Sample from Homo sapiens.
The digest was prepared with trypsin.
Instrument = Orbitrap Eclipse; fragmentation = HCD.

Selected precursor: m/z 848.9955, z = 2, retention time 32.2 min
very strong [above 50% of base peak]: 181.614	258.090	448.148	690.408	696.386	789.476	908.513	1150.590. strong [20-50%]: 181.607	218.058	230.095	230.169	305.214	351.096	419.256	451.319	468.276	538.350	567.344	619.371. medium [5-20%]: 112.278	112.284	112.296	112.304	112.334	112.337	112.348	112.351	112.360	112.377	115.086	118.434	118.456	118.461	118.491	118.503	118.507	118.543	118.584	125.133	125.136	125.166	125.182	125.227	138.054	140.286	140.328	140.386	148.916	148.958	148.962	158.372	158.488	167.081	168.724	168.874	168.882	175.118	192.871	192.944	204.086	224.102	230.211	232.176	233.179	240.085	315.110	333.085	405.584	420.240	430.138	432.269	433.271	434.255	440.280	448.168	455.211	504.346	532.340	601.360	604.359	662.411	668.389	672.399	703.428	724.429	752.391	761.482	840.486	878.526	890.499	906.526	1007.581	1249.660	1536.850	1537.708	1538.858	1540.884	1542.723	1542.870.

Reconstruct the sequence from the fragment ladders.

Charge 2+ and m/z 848.9955 put the neutral mass of the precursor at 1695.976 Da.

y ladder, starting at 19.018 for water plus a proton, read from the C-terminus:
y1 451.319: +432.301 = K(+304.21)
y2 538.350: +87.031 = S
y3 724.429: +186.079 = W
y5 908.513: +184.084 = possibly P + S (order not shown)
y6 1007.581: +99.068 = V
Last y ion to whole peptide (MH+): 689.40 = a stretch that the mass alone does not identify

b ladder as read from the N-terminus, with a proton (1.007) as the base:
b1 419.256: +418.249 = N with the terminal +304.21
b2 532.340: +113.084 = L/I
b3 619.371: +87.031 = S
b4 690.408: +71.037 = A
b5 789.476: +99.068 = V

The steps fix (+304.21)-NLSAV[gap 184.084]WSK(+304.21), where a mass stands for residues that they leave open. Each L may be isoleucine.

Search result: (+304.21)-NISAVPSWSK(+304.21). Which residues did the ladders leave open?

- PS: calculated 184.085, observed 184.084
Calculated mass 1695.981 Da; observed 1695.976 Da.

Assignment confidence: secure
Assignments:
305.214  whole tag
419.256  b1
451.319  y1
504.346  a2
532.340  b2
538.350  y2
601.360  b3-H2O
619.371  b3
662.411  a4
672.399  b4-H2O
690.408  b4
724.429  y3
761.482  a5
789.476  b5
840.486  precursor-NH3^2
890.499  y5-H2O
908.513  y5
1007.581  y6